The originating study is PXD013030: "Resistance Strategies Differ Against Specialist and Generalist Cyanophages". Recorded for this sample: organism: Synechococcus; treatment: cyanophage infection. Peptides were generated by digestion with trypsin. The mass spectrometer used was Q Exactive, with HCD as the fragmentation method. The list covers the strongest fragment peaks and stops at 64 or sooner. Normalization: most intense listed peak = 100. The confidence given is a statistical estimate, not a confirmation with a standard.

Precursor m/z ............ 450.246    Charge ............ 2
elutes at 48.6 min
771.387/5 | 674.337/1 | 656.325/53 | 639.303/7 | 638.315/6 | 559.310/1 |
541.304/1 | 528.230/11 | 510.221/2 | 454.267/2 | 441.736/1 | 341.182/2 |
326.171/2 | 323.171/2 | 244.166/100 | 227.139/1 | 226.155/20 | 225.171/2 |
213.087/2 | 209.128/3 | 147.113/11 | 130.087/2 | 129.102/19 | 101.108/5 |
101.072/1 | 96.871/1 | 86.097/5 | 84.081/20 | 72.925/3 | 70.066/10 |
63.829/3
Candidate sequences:
  KPDLSDPK [confident]
Chemical formula: C39H66N10O14; Intensity explained: 96%; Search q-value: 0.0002; Observed mass: 898.477 Da; Order not shown by the fragments: S5-D6
Fragment ions:
147.113 y1
244.166 y2
559.310 y5
674.337 y6
771.387 y7
226.155 b2
341.182 b3
454.267 b4
656.325 b6
129.102 y1-H2O
130.087 y1-NH3
227.139 y2-NH3
209.128 b2-NH3
323.171 b3-H2O
638.315 b6-H2O
639.303 b6-NH3
101.108 a1
441.736 prec-NH3++
213.087 internal PD
326.171 internal PDL
528.230 internal PDLSD
70.066 imm. P
84.081 imm. K-NH3
86.097 imm. L/I